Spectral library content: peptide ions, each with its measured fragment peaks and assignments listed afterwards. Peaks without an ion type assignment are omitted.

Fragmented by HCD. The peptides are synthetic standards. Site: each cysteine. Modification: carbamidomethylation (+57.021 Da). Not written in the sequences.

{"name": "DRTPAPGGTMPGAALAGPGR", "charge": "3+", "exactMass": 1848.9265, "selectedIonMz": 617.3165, "MZ": [984.4583, 956.4590, 866.4855, 853.4172, 835.4084, 769.4354, 761.3839, 752.3672, 732.8677, 697.3497, 655.3381, 641.3742, 640.8044, 605.2880, 598.3018, 596.2821, 570.3344, 541.2731, 499.2654, 483.7281, 457.2527, 433.7462, 427.2126, 418.2057, 386.2151, 297.1561], "int": [563, 78, 1000, 377, 261, 98, 70, 54, 67, 120, 48, 132, 145, 122, 69, 112, 146, 198, 140, 137, 264, 938, 145, 125, 313, 54], "ann": ["b10", "a10", "y10", "b9", "b9-H2O", "y9", "b17^2", "b8", "b16^2", "b15^2", "y15^2", "y7", "b14^2", "b13^2", "y14-NH3^2", "b13-H2O^2", "y6", "b5", "y11^2", "b10-H2O^2", "y5", "y10^2", "b9^2", "b9-H2O^2", "y4", "int PGAA"]}
Assignment confidence: confident, 99%